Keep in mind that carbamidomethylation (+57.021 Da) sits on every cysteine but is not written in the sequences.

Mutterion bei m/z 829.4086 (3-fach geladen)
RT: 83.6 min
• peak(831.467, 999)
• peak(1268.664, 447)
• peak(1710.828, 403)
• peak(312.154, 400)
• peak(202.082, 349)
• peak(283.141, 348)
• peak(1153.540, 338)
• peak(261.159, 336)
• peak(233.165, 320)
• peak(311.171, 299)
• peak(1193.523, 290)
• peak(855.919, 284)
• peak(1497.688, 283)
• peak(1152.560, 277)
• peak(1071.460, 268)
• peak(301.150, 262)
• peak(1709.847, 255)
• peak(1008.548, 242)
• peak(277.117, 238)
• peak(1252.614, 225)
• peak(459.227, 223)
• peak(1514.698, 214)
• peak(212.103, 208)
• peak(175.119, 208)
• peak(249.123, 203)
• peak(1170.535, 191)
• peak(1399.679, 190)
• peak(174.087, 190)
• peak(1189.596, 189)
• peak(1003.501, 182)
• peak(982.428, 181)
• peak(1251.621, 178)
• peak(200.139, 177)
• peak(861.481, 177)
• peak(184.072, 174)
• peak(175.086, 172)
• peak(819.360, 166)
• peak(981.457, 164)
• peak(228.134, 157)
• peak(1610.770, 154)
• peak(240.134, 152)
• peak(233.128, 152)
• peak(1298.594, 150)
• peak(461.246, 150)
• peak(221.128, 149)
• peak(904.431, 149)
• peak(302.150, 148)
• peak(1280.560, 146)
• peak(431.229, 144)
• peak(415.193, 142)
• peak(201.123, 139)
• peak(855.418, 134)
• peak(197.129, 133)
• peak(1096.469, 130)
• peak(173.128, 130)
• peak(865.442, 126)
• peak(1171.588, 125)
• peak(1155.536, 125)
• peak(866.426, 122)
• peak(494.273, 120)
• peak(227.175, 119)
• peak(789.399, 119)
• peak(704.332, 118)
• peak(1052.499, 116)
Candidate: NSVNITFPVDFVTADKFEEN(+0.98)AK 90%
Modifications: deamidation on N20; Formula: C112H168N26O38; Calculated monoisotopic mass: 2485.2013 Da; Precursor error: +1.1 ppm; Explained intensity: 36%; Cleavages seen: 12 of 21; Observed mass: 2485.204 Da; Order not fixed by the main ion series: N1-S2, I5-F7, P8-V9, K16-A21
Peak labels:
y15: 1710.828
int(PVD): 312.154
b2: 202.082
b3-H2O: 283.141
y10: 1153.540
y15^2: 855.919
y13-NH3: 1497.688
b3: 301.150
y11: 1252.614
int(FPVD): 459.227
y13: 1514.698
b21^2: 1170.535
y12: 1399.679
a2: 174.087
y2-H2O: 200.139
b2-H2O: 184.072
y8: 981.457
b4: 415.193
y2-NH3: 201.123
y7: 866.426
y9: 1052.499

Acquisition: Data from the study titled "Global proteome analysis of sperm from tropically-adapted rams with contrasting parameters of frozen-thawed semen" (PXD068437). The sample is from Ovis aries. Washed sperm lysed in urea buffer, acetone-precipitated, reduced with DTT, alkylated with iodoacetamide, trypsin digested, C18 desalted; nano-UHPLC C18 with 170 min gradient, Q Exactive Plus, positive-mode DDA top-20 HCD, technical duplicates. Recorded for this sample: strain: hair sheep. Cleavage enzyme: trypsin. The instrument used was Q Exactive Plus.